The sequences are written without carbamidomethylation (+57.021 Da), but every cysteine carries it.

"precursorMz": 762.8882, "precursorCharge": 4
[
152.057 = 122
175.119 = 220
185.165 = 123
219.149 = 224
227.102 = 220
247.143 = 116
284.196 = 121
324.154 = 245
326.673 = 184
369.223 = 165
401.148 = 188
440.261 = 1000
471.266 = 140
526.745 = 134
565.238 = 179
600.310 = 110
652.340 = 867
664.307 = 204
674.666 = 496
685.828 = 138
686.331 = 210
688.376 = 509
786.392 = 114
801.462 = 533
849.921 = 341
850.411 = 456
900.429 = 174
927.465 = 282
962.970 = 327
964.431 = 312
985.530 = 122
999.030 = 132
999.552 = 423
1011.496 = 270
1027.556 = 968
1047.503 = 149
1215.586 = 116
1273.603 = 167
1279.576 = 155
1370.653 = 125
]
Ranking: {"VGLRFDLPEPPEPPRGPAAPGMDPDAPPR": "90%"}
Formula: C136H210N38O40S; Cleavages seen: 10 of 28; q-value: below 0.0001
Assigned peaks: [(175.12, "y1"), (369.22, "y3"), (440.26, "y4"), (652.34, "y6"), (326.67, "y6²⁺"), (526.75, "y10²⁺"), (849.92, "y17²⁺"), (962.97, "y19²⁺"), (1011.50, "y20²⁺"), (674.67, "y20³⁺"), (688.38, "b6"), (801.46, "b7"), (1027.56, "b9"), (999.03, "b19²⁺"), (1273.60, "y13-H2O"), (227.10, "int PE"), (324.15, "int PEP"), (401.15, "int PGMD")]

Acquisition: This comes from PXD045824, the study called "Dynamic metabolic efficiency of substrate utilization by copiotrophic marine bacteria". The study covers Alteromonas macleodii and Ruegeria pomeroyi DSS-3. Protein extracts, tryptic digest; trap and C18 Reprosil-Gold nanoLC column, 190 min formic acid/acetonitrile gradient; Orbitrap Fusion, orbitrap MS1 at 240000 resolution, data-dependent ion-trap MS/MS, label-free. Sample conditions: strain: DSS-3; material: cells; medium: glucose + acetate. The sample was digested using trypsin. Instrument = Orbitrap Fusion.